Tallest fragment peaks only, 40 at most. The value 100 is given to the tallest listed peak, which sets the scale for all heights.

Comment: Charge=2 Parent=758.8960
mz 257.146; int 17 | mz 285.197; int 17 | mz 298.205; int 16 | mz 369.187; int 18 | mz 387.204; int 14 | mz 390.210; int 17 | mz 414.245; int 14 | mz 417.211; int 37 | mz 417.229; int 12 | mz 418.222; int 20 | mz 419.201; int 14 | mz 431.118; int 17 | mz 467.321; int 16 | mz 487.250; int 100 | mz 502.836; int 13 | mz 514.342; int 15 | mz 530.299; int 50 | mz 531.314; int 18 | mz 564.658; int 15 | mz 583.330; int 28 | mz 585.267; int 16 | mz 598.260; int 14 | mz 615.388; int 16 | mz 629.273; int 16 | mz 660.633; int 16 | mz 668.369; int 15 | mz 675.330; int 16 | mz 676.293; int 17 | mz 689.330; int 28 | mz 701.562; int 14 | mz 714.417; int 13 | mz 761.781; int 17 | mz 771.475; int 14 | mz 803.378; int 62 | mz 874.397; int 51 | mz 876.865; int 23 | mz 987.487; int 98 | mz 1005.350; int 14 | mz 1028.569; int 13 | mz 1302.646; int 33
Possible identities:
1. TLAMILANMAPGDAK (very high, 99%)
Mods: none | Calculated monoisotopic mass: 1515.7789 Da | Cleavages seen: 7 of 14 | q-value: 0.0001 | From protein: Magnesium transporter MgtE intracellular domain-containing protein (CCNA_02138, A0A0H3C9Y2) | Taxon: Caulobacter vibrioides | Neutral mass: 1515.777 Da | Order taken from the database: T1-L2, A3-M4, M9-A10, P11-K15
Fragment annotation:
mz 257.146; int 17; ann n/a | mz 285.197; int 17; ann n/a | mz 298.205; int 16; ann n/a | mz 369.187; int 18; ann n/a | mz 387.204; int 14; ann n/a | mz 390.210; int 17; ann n/a | mz 414.245; int 14; ann n/a | mz 417.211; int 37; ann b4+ | mz 417.229; int 12; ann n/a | mz 418.222; int 20; ann n/a | mz 419.201; int 14; ann n/a | mz 431.118; int 17; ann n/a | mz 467.321; int 16; ann n/a | mz 487.250; int 100; ann y5+ | mz 502.836; int 13; ann n/a | mz 514.342; int 15; ann n/a | mz 530.299; int 50; ann b5+ | mz 531.314; int 18; ann n/a | mz 564.658; int 15; ann n/a | mz 583.330; int 28; ann n/a | mz 585.267; int 16; ann n/a | mz 598.260; int 14; ann n/a | mz 615.388; int 16; ann n/a | mz 629.273; int 16; ann n/a | mz 660.633; int 16; ann n/a | mz 668.369; int 15; ann n/a | mz 675.330; int 16; ann n/a | mz 676.293; int 17; ann n/a | mz 689.330; int 28; ann y7+ | mz 701.562; int 14; ann n/a | mz 714.417; int 13; ann b7+ | mz 761.781; int 17; ann n/a | mz 771.475; int 14; ann n/a | mz 803.378; int 62; ann y8+ | mz 874.397; int 51; ann y9+ | mz 876.865; int 23; ann n/a | mz 987.487; int 98; ann y10+ | mz 1005.350; int 14; ann n/a | mz 1028.569; int 13; ann n/a | mz 1302.646; int 33; ann y13+

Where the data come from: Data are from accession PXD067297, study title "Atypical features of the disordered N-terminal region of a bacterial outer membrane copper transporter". The origin of the sample is Caulobacter vibrioides NA1000. The sample: strain: NA1000; medium: PYE. Proteolysis: trypsin. Measured on timsTOF Pro.